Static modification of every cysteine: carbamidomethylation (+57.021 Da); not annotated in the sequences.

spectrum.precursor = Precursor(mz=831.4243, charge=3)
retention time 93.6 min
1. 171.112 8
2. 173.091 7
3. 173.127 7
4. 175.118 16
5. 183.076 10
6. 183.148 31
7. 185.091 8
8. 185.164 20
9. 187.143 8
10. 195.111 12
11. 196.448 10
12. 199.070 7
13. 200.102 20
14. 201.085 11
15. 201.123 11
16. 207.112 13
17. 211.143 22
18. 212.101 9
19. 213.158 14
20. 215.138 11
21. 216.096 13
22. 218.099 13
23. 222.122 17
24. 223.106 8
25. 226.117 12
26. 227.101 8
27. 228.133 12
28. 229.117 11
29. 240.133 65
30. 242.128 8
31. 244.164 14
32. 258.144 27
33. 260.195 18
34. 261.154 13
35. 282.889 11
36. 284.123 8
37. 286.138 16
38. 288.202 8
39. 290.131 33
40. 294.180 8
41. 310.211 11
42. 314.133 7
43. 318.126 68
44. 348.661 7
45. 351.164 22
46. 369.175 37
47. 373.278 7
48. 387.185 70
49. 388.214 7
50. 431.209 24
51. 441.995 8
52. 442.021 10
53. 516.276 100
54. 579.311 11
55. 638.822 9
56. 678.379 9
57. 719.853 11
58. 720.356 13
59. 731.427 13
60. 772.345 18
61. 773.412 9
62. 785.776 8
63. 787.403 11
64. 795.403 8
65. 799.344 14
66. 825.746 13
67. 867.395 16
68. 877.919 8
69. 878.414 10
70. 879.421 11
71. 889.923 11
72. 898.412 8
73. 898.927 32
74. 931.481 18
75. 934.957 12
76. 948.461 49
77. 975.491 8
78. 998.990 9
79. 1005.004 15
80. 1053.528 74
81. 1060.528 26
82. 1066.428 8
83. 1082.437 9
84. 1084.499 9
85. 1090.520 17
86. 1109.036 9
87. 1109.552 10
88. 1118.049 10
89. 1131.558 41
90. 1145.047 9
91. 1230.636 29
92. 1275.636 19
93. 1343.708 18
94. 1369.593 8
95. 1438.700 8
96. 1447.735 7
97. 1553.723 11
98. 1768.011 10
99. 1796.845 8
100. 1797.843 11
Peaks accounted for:
ion	m/z
y2 +LK	260.195
y3 +L	373.278
y3++	187.143
y7	731.427
y9 +ED	975.491
y10 +D	1090.520
y12 +GK	1275.636
y13 +Y	1438.700
y13++	719.853
y14 +D	1553.723
y17 +GSV	1796.845
y17++	898.927
y18++ +V	948.461
y19++ +I	1005.004
y20++ +P	1053.528
y21++ +E	1118.049
b2 +EK	258.144
b3 +E	387.185
y17-H2O++	889.923
y21-H2O++	1109.036
b2-H2O	240.133
b3-H2O	369.175
b3-H2O++	185.091
b5-H2O	579.311
b6-H2O	678.379
p-NH3+++	825.746
PIV internal	310.211
y13++ isotope	720.356
y17 isotope	1797.843
Potential peptides:
  EKEPIVGSVDYGKDEDSAEALLK, fairly high
Modified residues: none; Elemental formula: C108H174N26O41; Calculated mass: 2491.2330 Da; Matched intensity: 36%; Cleavages seen: 13 of 22; Protein match: Spectrin alpha chain, non-erythrocytic 1 (SPTAN1, A0A671Y1K4); Species: Sparus aurata; Order taken from the database: E1-K2, G7-V9, G12-K13, E15-D16, S17-A20, L22-K23

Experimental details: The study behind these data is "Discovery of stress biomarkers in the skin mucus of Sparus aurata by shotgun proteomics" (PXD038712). Species sampled: Sparus aurata. The peptides result from digestion with trypsin. The data come from Q Exactive.